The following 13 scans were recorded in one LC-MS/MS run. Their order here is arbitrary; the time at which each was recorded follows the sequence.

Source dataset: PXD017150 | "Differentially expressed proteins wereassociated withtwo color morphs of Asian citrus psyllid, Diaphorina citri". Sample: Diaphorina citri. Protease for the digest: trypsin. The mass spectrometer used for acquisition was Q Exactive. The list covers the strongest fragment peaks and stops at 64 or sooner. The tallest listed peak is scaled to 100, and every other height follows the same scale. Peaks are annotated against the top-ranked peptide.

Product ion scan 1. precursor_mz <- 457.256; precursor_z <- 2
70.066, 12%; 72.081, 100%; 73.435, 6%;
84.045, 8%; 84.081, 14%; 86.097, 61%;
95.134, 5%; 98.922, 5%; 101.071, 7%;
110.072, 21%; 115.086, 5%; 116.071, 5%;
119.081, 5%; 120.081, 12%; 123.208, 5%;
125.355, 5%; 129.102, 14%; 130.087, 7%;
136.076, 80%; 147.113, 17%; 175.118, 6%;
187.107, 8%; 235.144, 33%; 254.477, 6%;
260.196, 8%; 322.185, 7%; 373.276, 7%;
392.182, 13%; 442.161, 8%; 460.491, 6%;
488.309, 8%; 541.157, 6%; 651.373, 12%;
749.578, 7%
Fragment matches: 147.113 is y1 | 260.196 is y2 | 373.276 is y3 | 488.309 is y4 | 651.373 is y5 | 129.102 is y1-18 | 130.087 is y1-17 | 235.144 is a2 | 392.182 is internal YDL | 442.161 is internal YYD | 72.081 is immonium V | 84.081 is immonium K-17 | 86.097 is immonium L/I | 136.076 is immonium Y
Interpretation: VYYDLIK
Certainty: near certain
Not ruled out: nothing close
RT: 38.4 min

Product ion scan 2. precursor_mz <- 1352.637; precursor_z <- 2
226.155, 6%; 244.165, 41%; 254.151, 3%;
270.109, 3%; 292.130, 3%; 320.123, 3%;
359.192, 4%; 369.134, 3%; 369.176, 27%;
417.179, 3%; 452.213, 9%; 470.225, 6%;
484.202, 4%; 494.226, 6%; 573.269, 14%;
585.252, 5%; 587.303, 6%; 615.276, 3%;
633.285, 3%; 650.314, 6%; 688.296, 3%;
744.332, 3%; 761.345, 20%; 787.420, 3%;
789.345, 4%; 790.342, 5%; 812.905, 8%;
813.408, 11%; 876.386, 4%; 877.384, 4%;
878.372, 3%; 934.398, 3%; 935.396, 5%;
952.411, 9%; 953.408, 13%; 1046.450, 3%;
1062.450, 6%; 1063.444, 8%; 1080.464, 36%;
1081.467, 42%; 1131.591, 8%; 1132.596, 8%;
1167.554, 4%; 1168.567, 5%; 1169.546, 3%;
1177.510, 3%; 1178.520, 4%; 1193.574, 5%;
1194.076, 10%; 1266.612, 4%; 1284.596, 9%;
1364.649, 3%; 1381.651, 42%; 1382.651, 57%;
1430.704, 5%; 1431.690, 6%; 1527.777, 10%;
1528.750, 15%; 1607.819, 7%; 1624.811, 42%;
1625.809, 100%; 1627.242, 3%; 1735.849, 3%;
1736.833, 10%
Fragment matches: 244.165 is y2 | 359.192 is y3 | 587.303 is y5 | 787.420 is y7 | 1131.591 is y11 | 1430.704 is y14 | 1527.777 is y15 | 1624.811 is y16 | 812.905 is y16^2+ | 320.123 is b3 | 417.179 is b4 | 573.269 is b6 | 688.296 is b7 | 789.345 is b8 | 952.411 is b9 | 1080.464 is b10 | 1177.510 is b11 | 226.155 is y2-18 | 1735.849 is y17-17 | 934.398 is b9-18 | 1062.450 is b10-18 | 1063.444 is b10-17 | 292.130 is a3 | 761.345 is a8 | 254.151 is internal PGV | 270.109 is internal DPG | 369.176 is internal DPGV | 470.225 is internal PGVDT | 494.226 is internal PPPSD | 633.285 is internal PGVDTY | 813.408 is y16^2+ iso1 | 1081.467 is b10 iso1 | 1132.596 is y11 iso1 | 1178.520 is b11 iso1
Interpretation: GFDPGVDTYQPPPSDGSSLTVEVDPK
Certainty: near certain
Not ruled out: nothing close
RT: 53.6 min

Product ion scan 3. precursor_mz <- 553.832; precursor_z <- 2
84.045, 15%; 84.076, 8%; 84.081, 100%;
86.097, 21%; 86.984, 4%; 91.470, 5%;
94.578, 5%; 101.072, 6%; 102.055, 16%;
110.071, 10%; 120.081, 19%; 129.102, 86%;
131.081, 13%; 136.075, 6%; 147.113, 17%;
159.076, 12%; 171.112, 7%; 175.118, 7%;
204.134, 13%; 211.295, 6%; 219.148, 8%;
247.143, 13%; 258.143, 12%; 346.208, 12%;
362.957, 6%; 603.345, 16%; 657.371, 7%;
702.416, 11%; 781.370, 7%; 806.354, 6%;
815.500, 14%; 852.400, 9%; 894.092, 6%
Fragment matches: 147.113 is y1 | 204.134 is y2 | 346.208 is y4 | 603.345 is y7 | 702.416 is y8 | 815.500 is y9 | 129.102 is y1-18 | 258.143 is y3-17 | 84.081 is immonium K-17 | 86.097 is immonium L/I | 136.075 is immonium Y
Interpretation: KYLVSAVAAGK
Certainty: near certain
Not ruled out: nothing close
RT: 20.4 min

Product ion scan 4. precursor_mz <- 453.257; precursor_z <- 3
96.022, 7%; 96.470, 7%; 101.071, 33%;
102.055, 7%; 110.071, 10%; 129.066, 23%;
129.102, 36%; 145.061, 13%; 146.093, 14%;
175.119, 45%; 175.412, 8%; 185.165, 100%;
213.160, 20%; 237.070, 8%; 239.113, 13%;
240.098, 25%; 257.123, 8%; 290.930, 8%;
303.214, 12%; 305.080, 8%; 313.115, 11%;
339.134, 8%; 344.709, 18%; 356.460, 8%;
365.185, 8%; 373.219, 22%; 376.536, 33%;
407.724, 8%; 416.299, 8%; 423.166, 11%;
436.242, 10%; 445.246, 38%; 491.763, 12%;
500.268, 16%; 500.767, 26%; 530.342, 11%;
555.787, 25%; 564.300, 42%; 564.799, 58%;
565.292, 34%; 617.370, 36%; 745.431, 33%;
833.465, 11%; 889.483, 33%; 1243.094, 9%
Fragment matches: 175.119 is y1 | 303.214 is y2 | 416.299 is y3 | 530.342 is y4 | 617.370 is y5 | 344.709 is y6^2+ | 745.431 is y7 | 373.219 is y7^2+ | 889.483 is y9 | 445.246 is y9^2+ | 213.160 is b2 | 436.242 is y9-18^2+ | 500.268 is y10-18^2+ | 500.767 is y10-17^2+ | 564.300 is y11-18^2+ | 564.799 is y11-17^2+ | 185.165 is a2 | 129.066 is internal GA | 145.061 is internal GS | 257.123 is internal QQ | 101.071 is immonium Q
Interpretation: LVQQGSGASNLKR
Certainty: near certain
Not ruled out: nothing close
RT: 11.4 min

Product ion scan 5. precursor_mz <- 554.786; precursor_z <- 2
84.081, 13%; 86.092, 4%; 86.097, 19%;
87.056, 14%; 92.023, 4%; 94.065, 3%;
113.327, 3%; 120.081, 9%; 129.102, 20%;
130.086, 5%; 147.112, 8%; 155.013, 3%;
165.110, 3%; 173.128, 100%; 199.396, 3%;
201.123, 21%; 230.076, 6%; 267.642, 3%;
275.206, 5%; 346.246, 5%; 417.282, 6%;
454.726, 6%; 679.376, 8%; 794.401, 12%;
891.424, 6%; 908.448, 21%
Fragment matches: 147.112 is y1 | 275.206 is y2 | 346.246 is y3 | 417.282 is y4 | 679.376 is y6 | 794.401 is y7 | 908.448 is y8 | 454.726 is y8^2+ | 201.123 is b2 | 129.102 is y1-18 | 130.086 is y1-17 | 891.424 is y8-17 | 173.128 is a2 | 230.076 is internal ND | 84.081 is immonium K-17 | 86.097 is immonium L/I | 87.056 is immonium N | 120.081 is immonium F
Interpretation: SLNDFDAAKK
Certainty: near certain
Not ruled out: nothing close
RT: 15.8 min

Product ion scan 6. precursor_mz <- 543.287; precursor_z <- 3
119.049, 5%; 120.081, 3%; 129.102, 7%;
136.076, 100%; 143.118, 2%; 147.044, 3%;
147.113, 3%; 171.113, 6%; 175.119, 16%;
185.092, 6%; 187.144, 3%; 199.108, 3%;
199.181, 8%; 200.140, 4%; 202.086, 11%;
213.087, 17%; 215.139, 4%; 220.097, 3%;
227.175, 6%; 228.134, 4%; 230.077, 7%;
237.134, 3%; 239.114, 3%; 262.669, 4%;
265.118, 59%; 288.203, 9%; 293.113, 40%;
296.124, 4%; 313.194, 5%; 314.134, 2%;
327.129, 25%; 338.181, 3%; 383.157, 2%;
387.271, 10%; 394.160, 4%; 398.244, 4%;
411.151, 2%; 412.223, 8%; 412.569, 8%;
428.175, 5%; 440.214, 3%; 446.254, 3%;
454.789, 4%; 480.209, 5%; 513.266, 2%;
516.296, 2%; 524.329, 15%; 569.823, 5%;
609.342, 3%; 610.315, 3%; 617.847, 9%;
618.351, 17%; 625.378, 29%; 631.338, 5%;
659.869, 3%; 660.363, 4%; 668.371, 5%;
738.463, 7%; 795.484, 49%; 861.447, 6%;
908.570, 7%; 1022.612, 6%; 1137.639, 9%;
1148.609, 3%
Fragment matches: 175.119 is y1 | 288.203 is y2 | 387.271 is y3 | 524.329 is y4 | 262.669 is y4^2+ | 625.378 is y5 | 313.194 is y5^2+ | 738.463 is y6 | 795.484 is y7 | 398.244 is y7^2+ | 908.570 is y8 | 454.789 is y8^2+ | 1022.612 is y9 | 1137.639 is y10 | 617.847 is y11^2+ | 668.371 is y12^2+ | 293.113 is b2 | 394.160 is b3 | 265.118 is a2 | 143.118 is internal LG-28 | 171.113 is internal LG | 185.092 is internal PD-28 | 187.144 is internal IT-28 | 199.108 is internal TP | 200.140 is internal NL-28 | 213.087 is internal PD | 215.139 is internal IT | 228.134 is internal NL | 230.077 is internal DN | 237.134 is internal HV | 239.114 is internal TH | 296.124 is internal TPD-18 | 314.134 is internal TPD | 327.129 is internal PDN | 338.181 is internal THV | 428.175 is internal TPDN | 440.214 is internal PDNL | 610.315 is internal PDNLGI | 136.076 is immonium Y
Interpretation: YETPDNLGITHVLR
Certainty: near certain
Not ruled out: nothing close
RT: 43.8 min

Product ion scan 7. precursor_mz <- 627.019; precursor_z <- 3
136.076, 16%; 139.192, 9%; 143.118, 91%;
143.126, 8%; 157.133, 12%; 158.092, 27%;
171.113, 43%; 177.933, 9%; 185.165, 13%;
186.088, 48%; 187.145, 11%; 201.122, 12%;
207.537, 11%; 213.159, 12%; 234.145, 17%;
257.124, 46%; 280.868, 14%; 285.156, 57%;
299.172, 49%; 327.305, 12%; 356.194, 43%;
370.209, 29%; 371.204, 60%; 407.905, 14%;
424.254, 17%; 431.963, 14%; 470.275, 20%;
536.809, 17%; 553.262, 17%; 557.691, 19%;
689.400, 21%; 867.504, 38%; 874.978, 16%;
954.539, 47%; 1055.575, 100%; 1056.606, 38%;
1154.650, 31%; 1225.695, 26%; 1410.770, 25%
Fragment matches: 234.145 is y2 | 371.204 is y3 | 470.275 is y4 | 867.504 is y8 | 954.539 is y9 | 1055.575 is y10 | 1154.650 is y11 | 1225.695 is y12 | 1410.770 is y14 | 171.113 is b2 | 285.156 is b3 | 356.194 is b4 | 143.118 is a2 | 158.092 is internal NA-28 | 185.165 is internal LV-28 | 186.088 is internal NA | 201.122 is internal VT | 213.159 is internal LV | 257.124 is internal GQA | 299.172 is internal NAL | 370.209 is internal ALGQ
Interpretation: AVNALGQAVTSGNLLVHSK
Certainty: near certain
Not ruled out: nothing close
RT: 44.8 min

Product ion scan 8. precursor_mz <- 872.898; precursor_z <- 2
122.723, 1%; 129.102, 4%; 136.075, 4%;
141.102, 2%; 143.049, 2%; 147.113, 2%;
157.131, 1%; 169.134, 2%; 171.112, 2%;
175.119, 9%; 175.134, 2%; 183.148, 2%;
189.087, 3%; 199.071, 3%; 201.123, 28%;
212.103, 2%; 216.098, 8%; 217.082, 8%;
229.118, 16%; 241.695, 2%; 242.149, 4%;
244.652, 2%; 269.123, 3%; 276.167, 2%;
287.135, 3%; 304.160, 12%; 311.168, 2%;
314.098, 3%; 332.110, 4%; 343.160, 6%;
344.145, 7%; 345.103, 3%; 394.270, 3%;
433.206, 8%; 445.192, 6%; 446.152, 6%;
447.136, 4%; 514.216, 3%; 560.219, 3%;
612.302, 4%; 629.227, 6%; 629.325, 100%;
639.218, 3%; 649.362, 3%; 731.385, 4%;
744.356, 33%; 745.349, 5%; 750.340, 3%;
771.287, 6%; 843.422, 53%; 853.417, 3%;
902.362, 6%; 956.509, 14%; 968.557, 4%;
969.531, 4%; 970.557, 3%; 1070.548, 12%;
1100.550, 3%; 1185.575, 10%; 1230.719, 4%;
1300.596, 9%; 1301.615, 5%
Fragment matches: 175.119 is y1 | 304.160 is y2 | 433.206 is y3 | 629.325 is y5 | 744.356 is y6 | 843.422 is y7 | 956.509 is y8 | 1070.548 is y9 | 1185.575 is y10 | 1300.596 is y11 | 229.118 is b2 | 344.145 is b3 | 445.192 is b4 | 560.219 is b5 | 287.135 is y2-17 | 612.302 is y5-17 | 771.287 is b7-18 | 201.123 is a2 | 189.087 is internal DT-28 | 199.071 is internal DT-18 | 217.082 is internal DT | 314.098 is internal DTD-18 | 332.110 is internal DTD | 343.160 is internal DNI | 345.103 is internal DDN | 446.152 is internal TDDN | 447.136 is internal DTDD
Interpretation: DLDTDDNIVDPVEER
Certainty: near certain
Not ruled out: nothing close
RT: 45.6 min

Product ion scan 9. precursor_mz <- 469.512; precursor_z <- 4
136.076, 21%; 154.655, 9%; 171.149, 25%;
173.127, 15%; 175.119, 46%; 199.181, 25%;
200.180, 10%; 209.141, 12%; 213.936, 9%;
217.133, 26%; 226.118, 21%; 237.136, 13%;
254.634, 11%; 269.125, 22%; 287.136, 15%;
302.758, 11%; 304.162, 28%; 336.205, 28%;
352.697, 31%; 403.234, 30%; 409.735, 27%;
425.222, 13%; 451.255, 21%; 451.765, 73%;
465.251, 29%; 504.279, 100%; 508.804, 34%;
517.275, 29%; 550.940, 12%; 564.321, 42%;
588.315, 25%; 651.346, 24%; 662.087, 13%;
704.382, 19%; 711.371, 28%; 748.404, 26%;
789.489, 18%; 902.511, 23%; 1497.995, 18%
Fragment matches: 175.119 is y1 | 304.162 is y2 | 403.234 is y3 | 504.279 is y4 | 651.346 is y5 | 748.404 is y6 | 336.205 is b3 | 902.511 is b8 | 451.765 is b8^2+ | 564.321 is b10^2+ | 287.136 is y2-17 | 171.149 is a2 | 465.251 is precursor-17^4+ | 209.141 is internal VH-28 | 226.118 is internal PQ | 237.136 is internal VH
Interpretation: VVHVDRPVPQPFTVER
Certainty: near certain
Not ruled out: nothing close
RT: 34.8 min

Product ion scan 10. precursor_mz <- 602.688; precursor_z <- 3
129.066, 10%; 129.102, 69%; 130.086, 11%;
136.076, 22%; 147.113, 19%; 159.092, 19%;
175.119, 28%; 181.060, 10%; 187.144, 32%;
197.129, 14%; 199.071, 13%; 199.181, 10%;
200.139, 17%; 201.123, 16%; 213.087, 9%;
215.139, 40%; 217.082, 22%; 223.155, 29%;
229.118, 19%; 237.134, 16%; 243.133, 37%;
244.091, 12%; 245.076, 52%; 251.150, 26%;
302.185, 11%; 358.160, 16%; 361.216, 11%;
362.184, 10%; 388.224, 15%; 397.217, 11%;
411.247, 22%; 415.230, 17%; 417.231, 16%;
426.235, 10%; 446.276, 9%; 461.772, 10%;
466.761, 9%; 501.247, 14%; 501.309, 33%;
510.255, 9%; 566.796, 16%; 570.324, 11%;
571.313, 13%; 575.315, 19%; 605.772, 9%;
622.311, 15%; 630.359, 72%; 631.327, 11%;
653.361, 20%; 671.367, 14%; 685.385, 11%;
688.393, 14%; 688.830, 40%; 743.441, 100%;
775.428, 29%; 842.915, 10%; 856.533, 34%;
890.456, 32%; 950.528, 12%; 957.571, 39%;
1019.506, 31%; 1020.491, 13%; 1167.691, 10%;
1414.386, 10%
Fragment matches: 175.119 is y1 | 388.224 is y3 | 501.309 is y4 | 630.359 is y5 | 743.441 is y6 | 856.533 is y7 | 957.571 is y8 | 251.150 is b2 | 950.528 is b8 | 1167.691 is y10-18 | 362.184 is b3-18 | 302.185 is b5-18^2+ | 466.761 is b8-18^2+ | 223.155 is a2
Interpretation: HIEKLEVTILELNVR
Certainty: near certain
Not ruled out: nothing close
RT: 76.0 min

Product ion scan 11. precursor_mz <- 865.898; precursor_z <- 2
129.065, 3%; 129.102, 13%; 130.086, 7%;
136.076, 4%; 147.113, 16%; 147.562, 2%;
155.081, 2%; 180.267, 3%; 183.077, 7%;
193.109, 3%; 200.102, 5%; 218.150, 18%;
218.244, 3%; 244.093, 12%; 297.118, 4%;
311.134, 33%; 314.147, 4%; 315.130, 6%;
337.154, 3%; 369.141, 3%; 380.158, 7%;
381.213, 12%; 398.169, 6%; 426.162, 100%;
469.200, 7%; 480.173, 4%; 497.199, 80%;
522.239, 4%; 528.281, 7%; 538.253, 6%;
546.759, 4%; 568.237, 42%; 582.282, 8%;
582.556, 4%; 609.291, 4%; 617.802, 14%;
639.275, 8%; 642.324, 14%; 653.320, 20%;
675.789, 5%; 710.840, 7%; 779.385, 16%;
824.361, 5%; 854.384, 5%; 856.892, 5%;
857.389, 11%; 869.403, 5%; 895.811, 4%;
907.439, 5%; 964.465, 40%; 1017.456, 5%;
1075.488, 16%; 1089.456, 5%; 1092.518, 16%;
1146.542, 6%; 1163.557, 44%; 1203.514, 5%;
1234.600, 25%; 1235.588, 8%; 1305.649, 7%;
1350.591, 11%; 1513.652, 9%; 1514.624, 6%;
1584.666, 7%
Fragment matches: 147.113 is y1 | 218.150 is y2 | 381.213 is y3 | 528.281 is y4 | 642.324 is y5 | 779.385 is y6 | 907.439 is y7 | 964.465 is y8 | 1092.518 is y9 | 546.759 is y9^2+ | 1163.557 is y10 | 582.282 is y10^2+ | 1234.600 is y11 | 617.802 is y11^2+ | 1305.649 is y12 | 653.320 is y12^2+ | 710.840 is y13^2+ | 183.077 is b2 | 311.134 is b3 | 426.162 is b4 | 497.199 is b5 | 568.237 is b6 | 639.275 is b7 | 824.361 is b9 | 1089.456 is b11 | 1203.514 is b12 | 1350.591 is b13 | 675.789 is b13^2+ | 1513.652 is b14 | 1584.666 is b15 | 129.102 is y1-18 | 130.086 is y1-17 | 1075.488 is y9-17 | 538.253 is y9-17^2+ | 1146.542 is y10-17 | 609.291 is y11-17^2+ | 480.173 is b5-17 | 155.081 is a2 | 398.169 is a4 | 856.892 is precursor-18^2+ | 857.389 is precursor-17^2+ | 200.102 is internal AQ | 244.093 is internal QD | 314.147 is internal QGQ | 315.130 is internal AQD | 136.076 is immonium Y
Interpretation: [Gln->pyro-Glu]-QAQDAAAQGQHNFYAK
Certainty: near certain
Not ruled out: nothing close
RT: 25.2 min

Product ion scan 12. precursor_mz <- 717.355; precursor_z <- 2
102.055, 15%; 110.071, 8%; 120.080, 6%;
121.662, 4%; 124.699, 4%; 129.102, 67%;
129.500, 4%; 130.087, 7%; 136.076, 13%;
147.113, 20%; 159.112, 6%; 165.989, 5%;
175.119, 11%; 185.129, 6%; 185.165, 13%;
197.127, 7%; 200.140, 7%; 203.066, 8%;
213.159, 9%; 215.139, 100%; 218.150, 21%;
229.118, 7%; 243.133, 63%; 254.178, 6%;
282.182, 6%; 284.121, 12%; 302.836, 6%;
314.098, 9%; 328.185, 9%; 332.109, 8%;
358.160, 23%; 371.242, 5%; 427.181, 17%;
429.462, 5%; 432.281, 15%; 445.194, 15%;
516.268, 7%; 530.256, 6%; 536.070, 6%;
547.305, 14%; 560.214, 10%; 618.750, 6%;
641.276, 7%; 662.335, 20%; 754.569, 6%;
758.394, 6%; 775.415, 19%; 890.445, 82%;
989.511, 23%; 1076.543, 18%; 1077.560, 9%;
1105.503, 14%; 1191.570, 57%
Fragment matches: 147.113 is y1 | 218.150 is y2 | 432.281 is y4 | 547.305 is y5 | 662.335 is y6 | 775.415 is y7 | 890.445 is y8 | 989.511 is y9 | 1076.543 is y10 | 1191.570 is y11 | 243.133 is b2 | 358.160 is b3 | 445.194 is b4 | 129.102 is y1-18 | 130.087 is y1-17 | 200.140 is y2-18 | 758.394 is y7-17 | 427.181 is b4-18 | 641.276 is b6-18 | 215.139 is a2 | 185.129 is internal IA | 203.066 is internal DS | 229.118 is internal DL | 314.098 is internal EDS-18 | 328.185 is internal VDL | 332.109 is internal EDS | 102.055 is immonium E
Interpretation: LEDSVDLDDTIAK
Certainty: near certain
Not ruled out: nothing close
RT: 40.7 min

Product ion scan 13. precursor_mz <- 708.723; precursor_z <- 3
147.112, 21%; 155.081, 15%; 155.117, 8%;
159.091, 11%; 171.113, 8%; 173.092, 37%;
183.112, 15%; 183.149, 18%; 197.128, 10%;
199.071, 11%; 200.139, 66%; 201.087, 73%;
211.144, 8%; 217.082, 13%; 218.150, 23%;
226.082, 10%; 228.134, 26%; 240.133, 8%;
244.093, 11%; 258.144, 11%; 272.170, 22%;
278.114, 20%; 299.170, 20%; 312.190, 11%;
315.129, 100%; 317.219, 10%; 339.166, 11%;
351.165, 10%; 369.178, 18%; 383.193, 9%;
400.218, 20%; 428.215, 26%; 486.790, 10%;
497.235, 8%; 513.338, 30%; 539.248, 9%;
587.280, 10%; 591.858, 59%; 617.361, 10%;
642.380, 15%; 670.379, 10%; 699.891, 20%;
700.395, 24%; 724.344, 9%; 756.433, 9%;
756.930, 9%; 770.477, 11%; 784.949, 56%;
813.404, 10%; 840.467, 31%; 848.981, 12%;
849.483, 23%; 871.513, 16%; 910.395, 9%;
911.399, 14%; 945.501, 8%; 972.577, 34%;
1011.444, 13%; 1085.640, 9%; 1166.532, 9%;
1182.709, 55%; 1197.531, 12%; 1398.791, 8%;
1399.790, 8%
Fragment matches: 147.112 is y1 | 218.150 is y2 | 317.219 is y3 | 513.338 is y5 | 642.380 is y6 | 770.477 is y7 | 871.513 is y8 | 972.577 is y9 | 486.790 is y9^2+ | 1182.709 is y11 | 591.858 is y11^2+ | 1398.791 is y13 | 699.891 is y13^2+ | 756.433 is y14^2+ | 784.949 is y15^2+ | 848.981 is y16^2+ | 201.087 is b2 | 315.129 is b3 | 428.215 is b4 | 813.404 is b8 | 200.139 is y2-18 | 840.467 is y16-17^2+ | 539.248 is b5-17 | 945.501 is b18-17^2+ | 173.092 is a2 | 400.218 is a4 | 171.113 is internal GL | 183.149 is internal PI-28 | 197.128 is internal PV | 199.071 is internal SE-18 | 211.144 is internal PI | 217.082 is internal SE | 226.082 is internal EN-18 | 228.134 is internal NL | 240.133 is internal KE-18 | 244.093 is internal EN | 258.144 is internal KE | 299.170 is internal LQG | 312.190 is internal PIT | 670.379 is internal PITTKE | 700.395 is y13^2+ iso1 | 756.930 is y14^2+ iso1 | 849.483 is y16^2+ iso1 | 1399.790 is y13 iso1
Interpretation: AENLQGLSEPITTKEPVVAK
Certainty: near certain
Not ruled out: nothing close
Probably co-isolated: EAYNAYNVWTGEHGEEPR (3+, m/z 707.98): 272.170 is y2 | 587.280 is y5 | 910.395 is y8 | 1011.444 is y9 | 1197.531 is y10
RT: 38.7 min